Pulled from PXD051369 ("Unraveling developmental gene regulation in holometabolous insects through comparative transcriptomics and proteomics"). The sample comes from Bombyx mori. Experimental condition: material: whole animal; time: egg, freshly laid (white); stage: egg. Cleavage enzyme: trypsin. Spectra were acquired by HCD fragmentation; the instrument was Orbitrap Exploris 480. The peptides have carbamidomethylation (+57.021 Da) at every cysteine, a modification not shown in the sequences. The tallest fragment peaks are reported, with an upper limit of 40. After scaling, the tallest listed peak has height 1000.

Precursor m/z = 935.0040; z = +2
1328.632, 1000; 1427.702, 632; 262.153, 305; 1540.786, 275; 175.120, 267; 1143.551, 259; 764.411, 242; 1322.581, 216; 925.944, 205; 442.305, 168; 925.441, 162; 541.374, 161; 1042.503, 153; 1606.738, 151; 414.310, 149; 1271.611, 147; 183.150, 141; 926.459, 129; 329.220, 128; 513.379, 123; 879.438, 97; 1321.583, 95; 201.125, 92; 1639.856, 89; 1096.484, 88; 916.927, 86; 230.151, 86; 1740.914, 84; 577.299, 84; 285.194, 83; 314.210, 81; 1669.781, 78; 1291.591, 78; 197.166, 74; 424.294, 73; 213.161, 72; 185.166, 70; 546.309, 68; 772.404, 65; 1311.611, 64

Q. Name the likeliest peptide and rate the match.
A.
1. KTVIVGQTYDYNNVVR (firm)

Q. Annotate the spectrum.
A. 175.120 y1; 185.166 int(VI-CO); 201.125 int(TV); 213.161 int(VI); 230.151 b2; 314.210 int(TVI); 329.220 b3; 414.310 a4; 424.294 b4-H2O; 442.305 b4; 513.379 a5; 541.374 b5; 764.411 y6; 879.438 y7; 1042.503 y8; 1143.551 y9; 1271.611 y10; 1311.611 y11-NH3; 1328.632 y11; 1427.702 y12; 1540.786 y13; 1639.856 y14; 1740.914 y15

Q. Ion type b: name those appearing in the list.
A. b2, b3, b4 and b5.

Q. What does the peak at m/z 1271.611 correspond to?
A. The peak at m/z 1271.611 belongs to y10, i.e. the last 10 residues (QTYDYNNVVR), charge 1+.

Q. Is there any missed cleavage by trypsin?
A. missed=1; after K1.